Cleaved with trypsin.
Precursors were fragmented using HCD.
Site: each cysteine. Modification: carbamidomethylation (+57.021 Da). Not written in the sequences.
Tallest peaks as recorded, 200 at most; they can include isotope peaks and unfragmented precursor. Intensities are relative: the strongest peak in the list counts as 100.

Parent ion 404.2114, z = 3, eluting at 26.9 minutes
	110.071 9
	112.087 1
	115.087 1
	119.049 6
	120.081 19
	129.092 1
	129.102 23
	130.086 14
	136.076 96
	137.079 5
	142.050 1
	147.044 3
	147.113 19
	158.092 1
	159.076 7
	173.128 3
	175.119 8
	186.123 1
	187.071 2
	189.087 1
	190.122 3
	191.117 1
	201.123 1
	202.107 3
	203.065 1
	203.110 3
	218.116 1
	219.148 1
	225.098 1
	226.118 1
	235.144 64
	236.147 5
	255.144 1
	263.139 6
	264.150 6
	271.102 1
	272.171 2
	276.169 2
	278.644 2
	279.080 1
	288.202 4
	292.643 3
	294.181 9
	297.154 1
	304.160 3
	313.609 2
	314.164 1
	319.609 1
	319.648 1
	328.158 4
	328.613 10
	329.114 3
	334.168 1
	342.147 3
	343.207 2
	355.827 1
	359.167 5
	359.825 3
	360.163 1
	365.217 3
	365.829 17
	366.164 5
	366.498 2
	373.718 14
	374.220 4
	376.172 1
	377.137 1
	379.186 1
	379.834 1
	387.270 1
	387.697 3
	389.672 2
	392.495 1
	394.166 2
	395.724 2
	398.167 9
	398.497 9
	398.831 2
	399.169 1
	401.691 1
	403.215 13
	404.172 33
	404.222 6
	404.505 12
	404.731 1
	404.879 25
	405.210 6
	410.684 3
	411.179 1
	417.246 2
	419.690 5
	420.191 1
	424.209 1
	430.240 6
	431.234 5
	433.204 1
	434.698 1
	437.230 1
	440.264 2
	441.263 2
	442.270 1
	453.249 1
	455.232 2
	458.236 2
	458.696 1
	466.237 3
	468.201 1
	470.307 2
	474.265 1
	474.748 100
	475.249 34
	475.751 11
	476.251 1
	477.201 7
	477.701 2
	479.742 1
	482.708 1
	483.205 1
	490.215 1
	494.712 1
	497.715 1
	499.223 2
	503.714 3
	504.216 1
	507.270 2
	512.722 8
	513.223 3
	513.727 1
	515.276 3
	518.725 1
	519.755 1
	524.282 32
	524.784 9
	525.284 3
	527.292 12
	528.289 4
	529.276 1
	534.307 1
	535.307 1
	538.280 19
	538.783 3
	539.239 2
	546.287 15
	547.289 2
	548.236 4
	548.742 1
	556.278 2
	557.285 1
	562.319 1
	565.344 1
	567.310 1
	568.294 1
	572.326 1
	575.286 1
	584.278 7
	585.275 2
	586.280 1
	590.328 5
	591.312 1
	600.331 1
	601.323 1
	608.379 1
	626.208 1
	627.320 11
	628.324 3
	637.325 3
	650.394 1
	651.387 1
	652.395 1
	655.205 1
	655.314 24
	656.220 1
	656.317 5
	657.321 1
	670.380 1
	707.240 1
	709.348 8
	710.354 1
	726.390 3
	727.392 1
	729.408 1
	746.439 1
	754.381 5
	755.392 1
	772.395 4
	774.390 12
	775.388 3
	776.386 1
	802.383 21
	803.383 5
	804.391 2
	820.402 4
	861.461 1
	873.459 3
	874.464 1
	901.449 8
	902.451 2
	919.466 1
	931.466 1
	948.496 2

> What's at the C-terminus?
Lysine, K.

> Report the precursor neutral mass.
1209.612 Da, obtained as 3 × (m/z − 1.00728).

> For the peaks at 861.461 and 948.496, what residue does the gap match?
The interval measures 87.035 and matches serine (S), residue mass 87.032.

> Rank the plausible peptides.
1. YVSDRPQAFK, probability 99%

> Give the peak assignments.
* 147.113 = y1
* 294.181 = y2
* 365.217 = y3
* 590.328 = y5
* 373.718 = y6^2
* 861.461 = y7
* 431.234 = y7^2
* 948.496 = y8
* 474.748 = y8^2
* 524.282 = y9^2
* 263.139 = b2
* 129.102 = y1-18
* 130.086 = y1-17
* 276.169 = y2-18
* 729.408 = y6-17
* 931.466 = y8-17
* 466.237 = y8-17^2
* 515.276 = y9-18^2
* 235.144 = a2
* 203.065 = int. SD
* 226.118 = int. PQ
* 297.154 = int. PQA
* 359.167 = int. SDR
* 458.236 = int. VSDR
* 112.087 = immonium R-17
* 120.081 = immonium F
* 136.076 = immonium Y
* 137.079 = immonium Y iso1
* 236.147 = a2 iso1
* 374.220 = y6^2 iso1
* 475.249 = y8^2 iso1
* 475.751 = y8^2 iso2
* 476.251 = y8^2 iso3
* 524.784 = y9^2 iso1
* 525.284 = y9^2 iso2

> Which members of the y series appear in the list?
y1, y2, y3, y5, y6, y7, y8 and y9.